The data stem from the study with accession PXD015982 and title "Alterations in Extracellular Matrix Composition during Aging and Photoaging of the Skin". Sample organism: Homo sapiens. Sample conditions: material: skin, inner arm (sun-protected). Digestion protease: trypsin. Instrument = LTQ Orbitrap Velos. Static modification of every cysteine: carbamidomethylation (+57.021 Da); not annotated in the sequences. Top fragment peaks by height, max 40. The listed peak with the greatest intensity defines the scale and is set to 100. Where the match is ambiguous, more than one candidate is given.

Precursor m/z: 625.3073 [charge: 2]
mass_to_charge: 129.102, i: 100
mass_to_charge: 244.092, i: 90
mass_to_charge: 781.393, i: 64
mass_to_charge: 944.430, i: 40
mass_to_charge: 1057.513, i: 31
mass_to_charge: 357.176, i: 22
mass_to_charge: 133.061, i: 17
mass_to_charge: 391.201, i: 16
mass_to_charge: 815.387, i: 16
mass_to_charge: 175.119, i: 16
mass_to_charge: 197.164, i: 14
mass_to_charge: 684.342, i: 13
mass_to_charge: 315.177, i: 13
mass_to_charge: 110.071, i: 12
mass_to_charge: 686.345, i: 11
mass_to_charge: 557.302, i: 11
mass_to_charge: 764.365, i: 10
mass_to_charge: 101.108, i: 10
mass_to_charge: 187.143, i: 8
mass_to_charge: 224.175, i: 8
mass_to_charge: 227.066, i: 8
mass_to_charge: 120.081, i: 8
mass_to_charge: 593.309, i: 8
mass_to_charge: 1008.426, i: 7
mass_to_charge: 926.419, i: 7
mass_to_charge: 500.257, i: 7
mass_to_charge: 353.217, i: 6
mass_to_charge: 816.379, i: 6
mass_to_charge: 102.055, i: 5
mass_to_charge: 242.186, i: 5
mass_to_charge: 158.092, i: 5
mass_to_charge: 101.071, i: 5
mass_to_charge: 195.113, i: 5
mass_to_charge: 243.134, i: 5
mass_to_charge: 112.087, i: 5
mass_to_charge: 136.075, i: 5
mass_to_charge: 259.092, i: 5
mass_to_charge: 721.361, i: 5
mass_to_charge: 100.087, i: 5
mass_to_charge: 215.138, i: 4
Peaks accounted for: 101.11 (a1+), 102.06 (imm. E), 112.09 (imm. R-NH3), 158.09 (y1-NH3+), 175.12 (y1+), 224.18 (b2-H2O+), 242.19 (b2+), 315.18 (y3-CH4SO+), 353.22 (b3-H2O+), 557.30 (y5-CH4SO+), 593.31 (p-CH4SO++), 686.35 (y6-CH4SO+), 815.39 (y7-CH4SO+), 944.43 (y8-CH4SO+), 1008.43 (y8+), 1057.51 (y9-CH4SO+)
Best candidate: KLEEELEGM(ox)R
Confidence: about even, 60%
Precursor neutral mass: 1248.600 Da
Probably mixed in: DQLLPPSPNNR (2+, m/z 625.83): 244.09 (b2+), 357.18 (b3+), 500.26 (y4+), 684.34 (y6+), 781.39 (y7+)